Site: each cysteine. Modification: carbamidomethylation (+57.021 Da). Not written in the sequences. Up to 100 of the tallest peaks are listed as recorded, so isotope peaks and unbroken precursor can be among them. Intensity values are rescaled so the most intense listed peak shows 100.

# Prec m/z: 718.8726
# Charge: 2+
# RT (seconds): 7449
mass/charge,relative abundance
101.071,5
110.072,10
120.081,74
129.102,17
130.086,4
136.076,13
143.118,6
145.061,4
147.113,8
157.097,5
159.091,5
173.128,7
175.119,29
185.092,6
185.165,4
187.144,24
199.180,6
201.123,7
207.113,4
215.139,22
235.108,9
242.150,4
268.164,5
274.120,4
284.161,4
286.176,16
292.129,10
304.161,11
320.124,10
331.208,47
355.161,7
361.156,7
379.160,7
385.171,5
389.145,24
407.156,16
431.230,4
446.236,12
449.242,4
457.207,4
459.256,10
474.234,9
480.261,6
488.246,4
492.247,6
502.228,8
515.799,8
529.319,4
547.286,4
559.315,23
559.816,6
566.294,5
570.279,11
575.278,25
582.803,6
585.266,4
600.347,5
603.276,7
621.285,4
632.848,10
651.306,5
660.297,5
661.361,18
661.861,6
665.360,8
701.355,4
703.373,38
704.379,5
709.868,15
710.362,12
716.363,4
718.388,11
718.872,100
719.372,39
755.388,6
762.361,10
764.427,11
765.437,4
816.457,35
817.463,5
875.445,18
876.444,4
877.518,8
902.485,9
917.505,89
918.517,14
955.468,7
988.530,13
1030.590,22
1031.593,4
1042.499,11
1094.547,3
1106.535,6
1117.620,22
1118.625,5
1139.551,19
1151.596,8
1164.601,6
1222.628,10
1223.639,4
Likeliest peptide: TLSDFNSLISSPR [0.65]
Precursor neutral mass: 1435.731 Da
Annotated peaks: 120.08 = immonium F, 175.12 = y(1), 187.14 = a(2), 215.14 = b(2), 284.16 = b(3)-H2O, 446.24 = y(4), 559.32 = y(5), 660.30 = b(6)-H2O, 709.87 = precursor-H2O++, 718.87 = precursor++, 719.37 = precursor++ isotope
Apparently also in the isolation window: GTLQCEASAVPSAEFQWFK [z=3] - 147.11 = y(1), 480.26 = y(3), 755.39 = y(5), 955.47 = y(7), 1042.50 = y(8), 1139.55 = y(9)

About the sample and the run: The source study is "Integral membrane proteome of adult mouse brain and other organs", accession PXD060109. Biological source: Mus musculus. The sample: genotype: wild type; material: forebrain; extract: integral membrane fraction (carbonate-extracted); time: adult. Digestion: trypsin.